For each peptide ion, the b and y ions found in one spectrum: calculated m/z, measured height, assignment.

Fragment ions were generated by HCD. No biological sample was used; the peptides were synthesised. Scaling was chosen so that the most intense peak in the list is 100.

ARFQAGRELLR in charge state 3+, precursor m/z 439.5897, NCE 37
> 175.119	79 (y1)
> 228.146	19 (b2)
> 252.140	5 (b4^2+)
> 287.658	1 (b5^2+)
> 288.203	22 (y2)
> 316.169	1 (b6^2+)
> 343.719	1 (y5^2+)
> 372.230	6 (y6^2+)
> 375.214	15 (b3)
> 394.220	20 (b7^2+)
> 401.287	33 (y3)
> 407.748	19 (y7^2+)
> 458.741	60 (b8^2+)
> 471.778	28 (y8^2+)
> 503.272	33 (b4)
> 515.283	40 (b9^2+)
> 530.330	46 (y4)
> 545.312	100 (y9^2+)
> 571.825	11 (b10^2+)
> 574.310	11 (b5)
> 631.331	16 (b6)
> 1029.559	2 (b9)

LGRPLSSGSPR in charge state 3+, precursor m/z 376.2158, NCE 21
> 136.589	1 (y2^2+)
> 171.113	1 (b2)
> 175.119	1 (y1)
> 180.106	1 (y3^2+)
> 208.616	1 (y4^2+)
> 212.637	1 (b4^2+)
> 252.132	7 (y5^2+)
> 269.179	7 (b5^2+)
> 272.172	10 (y2)
> 295.648	3 (y6^2+)
> 312.695	12 (b6^2+)
> 327.214	3 (b3)
> 356.211	3 (b7^2+)
> 359.204	8 (y3)
> 384.722	1 (b8^2+)
> 400.717	1 (y8^2+)
> 416.225	34 (y4)
> 424.267	4 (b4)
> 428.238	1 (b9^2+)
> 478.767	6 (y9^2+)
> 503.257	34 (y5)
> 507.278	100 (y10^2+)
> 537.351	18 (b5)
> 590.289	14 (y6)
> 624.383	10 (b6)
> 703.373	1 (y7)
> 711.415	2 (b7)
> 768.436	1 (b8)
> 800.426	1 (y8)

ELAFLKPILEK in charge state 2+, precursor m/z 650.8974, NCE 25
> 147.113	31 (y1)
> 243.134	40 (b2)
> 276.155	20 (y2)
> 314.171	37 (b3)
> 389.239	10 (y3)
> 420.781	2 (y7^2+)
> 461.239	22 (b4)
> 494.315	35 (y8^2+)
> 502.324	1 (y4)
> 513.323	1 (b9^2+)
> 529.834	100 (y9^2+)
> 574.324	18 (b5)
> 577.845	2 (b10^2+)
> 586.376	28 (y10^2+)
> 599.376	44 (y5)
> 702.419	3 (b6)
> 727.471	48 (y6)
> 840.555	44 (y7)
> 912.555	9 (b8)
> 987.624	31 (y8)
> 1025.639	11 (b9)
> 1058.661	31 (y9)
> 1154.682	14 (b10)

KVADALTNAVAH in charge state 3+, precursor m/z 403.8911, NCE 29
> 156.077	100 (y1)
> 163.595	1 (y3^2+)
> 199.113	2 (y4^2+)
> 207.621	1 (b4^2+)
> 227.114	86 (y2)
> 228.171	2 (b2)
> 243.140	1 (b5^2+)
> 256.135	3 (y5^2+)
> 299.208	7 (b3)
> 299.682	1 (b6^2+)
> 306.659	5 (y6^2+)
> 326.182	29 (y3)
> 350.205	5 (b7^2+)
> 397.219	34 (y4)
> 398.719	2 (y8^2+)
> 414.235	15 (b4)
> 442.745	1 (b9^2+)
> 485.272	68 (b5)
> 511.262	29 (y5)
> 598.356	26 (b6)
> 612.310	16 (y6)
> 699.404	3 (b7)
> 725.394	1 (y7)
> 796.431	1 (y8)
> 813.446	2 (b8)
> 884.484	1 (b9)

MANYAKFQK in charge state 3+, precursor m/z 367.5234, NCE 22
> 147.113	6 (y1)
> 203.085	3 (b2)
> 317.128	1 (b3)
> 392.721	8 (y6^2+)
> 422.240	5 (y3)
> 449.743	19 (y7^2+)
> 480.191	1 (b4)
> 485.261	100 (y8^2+)
> 550.335	3 (y4)
> 621.372	9 (y5)
> 784.435	9 (y6)

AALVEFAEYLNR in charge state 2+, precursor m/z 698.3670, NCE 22
> 143.081	5 (b2)
> 175.119	5 (y1)
> 256.166	67 (b3)
> 289.162	24 (y2)
> 355.234	42 (b4)
> 402.246	16 (y3)
> 456.732	1 (y7^2+)
> 484.277	28 (b5)
> 521.254	2 (y8^2+)
> 565.309	28 (y4)
> 570.788	12 (y9^2+)
> 627.330	17 (y10^2+)
> 631.345	20 (b6)
> 662.848	2 (y11^2+)
> 694.352	38 (y5)
> 702.382	15 (b7)
> 765.389	53 (y6)
> 831.425	10 (b8)
> 912.457	71 (y7)
> 994.488	7 (b9)
> 1041.500	100 (y8)
> 1107.572	6 (b10)
> 1140.568	32 (y9)
> 1221.615	1 (b11)
> 1253.652	3 (y10)

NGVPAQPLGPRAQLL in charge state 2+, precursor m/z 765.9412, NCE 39
> 132.102	5 (y1)
> 172.072	72 (b2)
> 271.140	34 (b3)
> 680.409	5 (y13^2+)
> 697.436	7 (y6)
> 754.457	18 (y7)
> 867.541	8 (y8)
> 964.594	100 (y9)
> 1092.652	7 (y10)
> 1163.690	14 (y11)
> 1260.742	93 (y12)

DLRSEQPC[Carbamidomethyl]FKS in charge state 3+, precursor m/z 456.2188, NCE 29
> 106.050	16 (y1)
> 191.110	1 (y3^2+)
> 193.113	2 (b3^2+)
> 229.118	11 (b2)
> 234.145	12 (y2)
> 301.151	15 (b5^2+)
> 319.652	73 (y5^2+)
> 365.180	9 (b6^2+)
> 381.213	25 (y3)
> 385.219	12 (b3)
> 413.706	2 (b7^2+)
> 472.251	8 (b4)
> 541.244	23 (y4)
> 569.769	14 (y9^2+)
> 601.294	77 (b5)
> 626.311	1 (y10^2+)
> 638.297	100 (y5)
> 729.353	44 (b6)
> 986.436	1 (b8)
> 1133.504	1 (b9)

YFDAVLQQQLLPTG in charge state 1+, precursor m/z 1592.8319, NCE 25
> 596.271	4 (b5)
> 628.366	2 (y6)
> 709.356	5 (b6)
> 756.425	3 (y7)
> 837.414	7 (b7)
> 965.473	10 (b8)
> 997.568	2 (y9)
> 1093.531	16 (b9)
> 1206.615	53 (b10)
> 1319.699	100 (b11)
> 1517.800	3 (b13)

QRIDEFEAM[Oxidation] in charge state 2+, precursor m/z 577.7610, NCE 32
> 166.053	100 (y1)
> 237.090	54 (y2)
> 285.167	5 (b2)
> 321.664	1 (b5^2+)
> 366.133	2 (y3)
> 395.198	1 (b6^2+)
> 398.251	2 (b3)
> 459.719	3 (b7^2+)
> 513.201	1 (y4)
> 513.278	20 (b4)
> 642.321	37 (b5)
> 789.389	29 (b6)
> 918.432	80 (b7)
> 989.469	28 (b8)